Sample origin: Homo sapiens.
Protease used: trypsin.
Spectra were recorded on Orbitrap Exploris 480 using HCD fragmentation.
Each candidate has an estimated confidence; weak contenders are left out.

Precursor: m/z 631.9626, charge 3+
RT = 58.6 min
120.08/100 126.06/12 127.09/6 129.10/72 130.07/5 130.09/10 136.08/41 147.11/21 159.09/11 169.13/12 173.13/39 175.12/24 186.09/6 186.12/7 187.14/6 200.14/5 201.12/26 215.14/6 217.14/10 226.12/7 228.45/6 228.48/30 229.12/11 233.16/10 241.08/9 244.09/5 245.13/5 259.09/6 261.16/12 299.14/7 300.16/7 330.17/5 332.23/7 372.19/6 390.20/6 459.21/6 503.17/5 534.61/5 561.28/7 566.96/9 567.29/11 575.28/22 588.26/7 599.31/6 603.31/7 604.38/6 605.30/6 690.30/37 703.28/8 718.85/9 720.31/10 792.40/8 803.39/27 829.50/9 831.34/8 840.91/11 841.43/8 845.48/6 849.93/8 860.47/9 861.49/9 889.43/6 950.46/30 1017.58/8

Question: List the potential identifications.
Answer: TVEEEDQIFLDGQENK
Est. probability: 0.99

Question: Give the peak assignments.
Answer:
m/z 147.11: y1 +K
m/z 261.16: y2 +N
m/z 390.20: y3 +E
m/z 575.28: y5 +GQ
m/z 690.30: y6 +D
m/z 803.39: y7 +L
m/z 950.46: y8 +F
m/z 201.12: b2 +TV
m/z 330.17: b3 +E
m/z 459.21: b4 +E
m/z 703.28: b6 +ED
m/z 831.34: b7 +Q
m/z 129.10: y1-H2O
m/z 130.09: y1-NH3
m/z 372.19: y3-H2O
m/z 173.13: a2
m/z 186.09: internal GQ
m/z 229.12: internal VE
m/z 241.08: internal EE-H2O
m/z 244.09: internal DQ
m/z 259.09: internal EE
m/z 120.08: Imm-F

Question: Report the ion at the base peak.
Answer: The peak at m/z 120.08 is Imm-F: the immonium ion of phenylalanine.

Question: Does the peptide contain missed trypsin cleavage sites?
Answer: There are none.